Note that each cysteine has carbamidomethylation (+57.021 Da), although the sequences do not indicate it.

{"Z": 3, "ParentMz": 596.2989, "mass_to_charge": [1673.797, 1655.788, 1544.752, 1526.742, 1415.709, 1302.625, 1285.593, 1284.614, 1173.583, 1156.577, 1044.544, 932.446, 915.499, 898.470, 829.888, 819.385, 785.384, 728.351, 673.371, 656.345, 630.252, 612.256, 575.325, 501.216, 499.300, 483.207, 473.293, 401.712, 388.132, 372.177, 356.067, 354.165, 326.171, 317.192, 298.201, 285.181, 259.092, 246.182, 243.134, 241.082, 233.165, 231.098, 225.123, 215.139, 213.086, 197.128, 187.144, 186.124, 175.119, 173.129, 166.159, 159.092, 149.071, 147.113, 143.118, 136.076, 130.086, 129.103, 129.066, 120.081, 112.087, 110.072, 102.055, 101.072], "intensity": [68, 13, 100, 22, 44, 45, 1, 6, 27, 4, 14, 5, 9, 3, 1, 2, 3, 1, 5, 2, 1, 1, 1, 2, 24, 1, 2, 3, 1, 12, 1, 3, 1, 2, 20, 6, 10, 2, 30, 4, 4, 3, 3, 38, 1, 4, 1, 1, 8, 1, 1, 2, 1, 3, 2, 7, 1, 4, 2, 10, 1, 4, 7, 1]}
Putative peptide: IEELEEELEAERAAR
Certainty: tentative
Other possibilities: IEELEEEIEAERAAR (tentative)
These differ only by I and L, which have the same mass.
Neutral mass: 1785.875 Da
Labelled peaks (best match):
* 175.119 = y1
* 317.192 = y3
* 473.293 = y4
* 673.371 = y6
* 401.712 = y7++
* 915.499 = y8
* 1044.544 = y9
* 1173.583 = y10
* 1302.625 = y11
* 1415.709 = y12
* 1544.752 = y13
* 1673.797 = y14
* 243.134 = b2
* 372.177 = b3
* 656.345 = y6-NH3
* 785.384 = y7-NH3
* 898.470 = y8-NH3
* 1284.614 = y11-H2O
* 1285.593 = y11-NH3
* 1526.742 = y13-H2O
* 1655.788 = y14-H2O
* 225.123 = b2-H2O
* 354.165 = b3-H2O
* 215.139 = a2
* 231.098 = internal EE-CO
* 241.082 = internal EE-H2O
* 259.092 = internal EE
* 388.132 = internal EEE
* 501.216 = internal EELE
* 102.055 = imm(E)
* 112.087 = imm(R-NH3)

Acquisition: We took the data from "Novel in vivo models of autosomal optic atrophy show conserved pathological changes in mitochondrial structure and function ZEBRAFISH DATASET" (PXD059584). Organism(s): Danio rerio. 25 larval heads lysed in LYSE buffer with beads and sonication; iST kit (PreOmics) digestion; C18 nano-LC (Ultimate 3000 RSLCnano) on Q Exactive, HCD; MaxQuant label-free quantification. Sample conditions: material: larval heads. Protease: trypsin. Mass spectrometer: Q Exactive. Charge deconvolution was applied to those fragments whose charge was readable.